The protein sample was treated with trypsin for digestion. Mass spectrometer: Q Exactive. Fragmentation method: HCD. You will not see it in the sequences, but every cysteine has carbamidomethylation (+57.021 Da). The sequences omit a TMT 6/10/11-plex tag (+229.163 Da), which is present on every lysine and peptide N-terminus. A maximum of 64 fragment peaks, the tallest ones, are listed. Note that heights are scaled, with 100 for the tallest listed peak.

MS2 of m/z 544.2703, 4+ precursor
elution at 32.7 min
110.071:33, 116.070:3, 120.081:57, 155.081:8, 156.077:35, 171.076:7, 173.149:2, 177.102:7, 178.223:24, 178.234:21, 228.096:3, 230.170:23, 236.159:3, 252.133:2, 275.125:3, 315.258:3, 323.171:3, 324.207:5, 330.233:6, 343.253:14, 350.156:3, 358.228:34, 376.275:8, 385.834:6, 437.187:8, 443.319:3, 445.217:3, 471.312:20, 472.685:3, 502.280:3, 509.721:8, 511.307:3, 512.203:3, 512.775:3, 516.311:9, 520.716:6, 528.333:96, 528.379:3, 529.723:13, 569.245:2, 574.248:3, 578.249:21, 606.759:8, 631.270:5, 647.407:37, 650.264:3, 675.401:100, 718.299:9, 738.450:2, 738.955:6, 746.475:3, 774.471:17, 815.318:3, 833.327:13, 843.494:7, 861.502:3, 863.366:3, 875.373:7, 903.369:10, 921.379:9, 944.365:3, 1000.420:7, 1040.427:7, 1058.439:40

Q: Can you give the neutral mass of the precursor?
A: Result 2173.052 Da; calc: (m/z − 1.00728) × 4.

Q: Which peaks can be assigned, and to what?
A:
y(1) +H	156.077
y(3) +GH	350.156
y(4) +S	437.187
y(5) +H	574.248
y(6) +G	631.270
y(7) +S	718.299
y(8) +D	833.327
y(10) +PQ	1058.439
y(10)^2	529.723
y(11)^2 +P	578.249
y(11)^3	385.834
y(12)^2 +G	606.759
b(1) +L	343.253
b(2) +Q	471.312
b(3) +G	528.333
b(4) +F	675.401
b(5) +V	774.471
b(6) +S	861.502
y(2)-H2O	275.125
y(8)-H2O	815.318
y(9)-NH3	944.365
y(9)-NH3^2	472.685
y(10)-H2O	1040.427
y(10)-H2O^2	520.716
y(11)-H2O^2	569.245
b(3)-NH3	511.307
b(6)-H2O	843.494
a(1)	315.258
a(2)	443.319
a(4)	647.407
a(5)	746.475
internal GP	155.081
internal GPP	252.133
internal PPQ	323.171
Imm-H	110.071
Imm-F	120.081
tag ion	230.170

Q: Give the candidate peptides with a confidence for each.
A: LQGFVSTGPPQDSGHSGHH
Match confidence: 0.99
Other contenders: none in contention

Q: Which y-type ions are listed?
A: y1, y3, y4, y5, y6, y7, y8, y10, y11 and y12.

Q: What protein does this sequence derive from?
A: Similar to SEC14 (S. cerevisiae)-like 2 (Predicted), isoform CRA_a (RGD1565810_predicted, A6IKE3), residues 340 to 358 (shared; other genes: 1).